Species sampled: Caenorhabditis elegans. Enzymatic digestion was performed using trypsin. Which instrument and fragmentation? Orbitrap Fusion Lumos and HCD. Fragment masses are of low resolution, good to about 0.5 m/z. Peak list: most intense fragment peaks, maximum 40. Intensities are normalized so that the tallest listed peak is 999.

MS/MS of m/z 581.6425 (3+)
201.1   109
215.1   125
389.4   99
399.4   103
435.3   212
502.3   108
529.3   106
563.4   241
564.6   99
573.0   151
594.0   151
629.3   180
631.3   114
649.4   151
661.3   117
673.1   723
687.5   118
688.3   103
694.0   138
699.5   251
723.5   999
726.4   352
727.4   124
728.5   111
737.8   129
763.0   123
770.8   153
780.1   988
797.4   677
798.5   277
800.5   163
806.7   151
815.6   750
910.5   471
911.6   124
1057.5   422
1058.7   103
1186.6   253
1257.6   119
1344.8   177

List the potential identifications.
IALTSAEFLAYQC[+57.0215]KK
Estimated probability: 0.99

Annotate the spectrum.
723.5	y12^2+
780.1	y13^2+
815.6	y14^2+
673.1	y11^2+
797.4	y6
910.5	y7
1057.5	y8
726.4	y5
798.5	y6 13C
1186.6	y9
563.4	y4
435.3	y3
629.3	y10^2+
1344.8	y11
806.7	y14-H2O^2+
594.0	y9^2+
911.6	y7 13C
727.4	y5 13C
1257.6	y10
529.3	y8^2+
399.4	y6^2+ or b4